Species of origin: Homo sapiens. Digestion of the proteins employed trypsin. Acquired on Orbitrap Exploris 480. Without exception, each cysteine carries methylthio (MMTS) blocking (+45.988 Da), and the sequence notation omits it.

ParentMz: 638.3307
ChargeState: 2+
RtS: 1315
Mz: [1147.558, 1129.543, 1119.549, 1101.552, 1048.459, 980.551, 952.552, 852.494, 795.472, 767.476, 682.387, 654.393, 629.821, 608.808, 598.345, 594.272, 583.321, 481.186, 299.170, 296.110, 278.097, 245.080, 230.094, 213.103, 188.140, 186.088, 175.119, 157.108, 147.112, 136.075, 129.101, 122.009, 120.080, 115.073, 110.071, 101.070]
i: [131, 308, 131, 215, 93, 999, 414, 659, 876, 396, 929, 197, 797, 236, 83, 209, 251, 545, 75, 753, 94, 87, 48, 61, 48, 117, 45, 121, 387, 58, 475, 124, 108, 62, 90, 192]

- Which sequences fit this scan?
  1. RPSEIVIGQCK, 0.99

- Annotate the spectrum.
  Imm-Q at 101.070 | y1-H2O at 129.101 | y1 at 147.112 | internal-GQ at 186.088 | y2-H2O at 278.097 | y2 at 296.110 | internal-IGQ at 299.170 | y4 at 481.186 | b5 at 583.321 | y5 at 594.272 | precursor-NH3++ at 629.821 | a6 at 654.393 | b6 at 682.387 | a7 at 767.476 | b7 at 795.472 | b8 at 852.494 | a9 at 952.552 | b9 at 980.551 | y10-H2O at 1101.552 | y10 at 1119.549 | b10 at 1129.543

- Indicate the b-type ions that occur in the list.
  b5, b6, b7, b8, b9 and b10.